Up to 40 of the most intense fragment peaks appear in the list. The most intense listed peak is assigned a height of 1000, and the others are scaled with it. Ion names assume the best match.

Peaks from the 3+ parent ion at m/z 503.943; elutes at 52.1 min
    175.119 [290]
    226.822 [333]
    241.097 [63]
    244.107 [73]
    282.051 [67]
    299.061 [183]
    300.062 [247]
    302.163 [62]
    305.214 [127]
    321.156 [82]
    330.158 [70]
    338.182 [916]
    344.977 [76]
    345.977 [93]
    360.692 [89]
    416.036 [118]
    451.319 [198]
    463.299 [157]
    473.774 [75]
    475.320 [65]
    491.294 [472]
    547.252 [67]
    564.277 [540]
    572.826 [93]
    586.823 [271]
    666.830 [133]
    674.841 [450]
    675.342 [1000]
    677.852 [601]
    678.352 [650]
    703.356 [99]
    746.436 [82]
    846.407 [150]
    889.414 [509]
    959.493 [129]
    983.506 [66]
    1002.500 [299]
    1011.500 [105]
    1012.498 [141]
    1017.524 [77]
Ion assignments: 175.119 (y1), 338.182 (y2), 564.277 (y4), 360.692 (y5²⁺), 491.294 (b1), 473.774 (b5²⁺), 586.823 (b7²⁺), 321.156 (y2-NH3), 547.252 (y4-NH3), 703.356 (y5-NH3), 889.414 (y7-NH3), 1002.500 (y8-NH3), 463.299 (a1), 305.214 (tag ion)
Peptide matches:
#1 [TMTpro]-WIGERPEYR [0.99]
Formula: C63[13C]7H105N17[15N]2O18
Calculated mass: 1508.8061 Da
Intensity explained: 43%
Bond coverage: 5 of 8
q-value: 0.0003
Species: Bdellovibrio bacteriovorus
Measured neutral mass: 1508.807 Da

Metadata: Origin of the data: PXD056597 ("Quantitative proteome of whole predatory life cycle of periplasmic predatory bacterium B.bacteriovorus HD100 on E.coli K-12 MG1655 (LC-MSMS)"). Sample source (organism): Bdellovibrio bacteriovorus HD100. Sample conditions: strain: HD100 and K-12 MG1655; material: cell pellet; genotype: wild type; medium: Ca/HEPES buffer. Protein digestion was performed with trypsin. What were the spectra measured on? Orbitrap Fusion Lumos.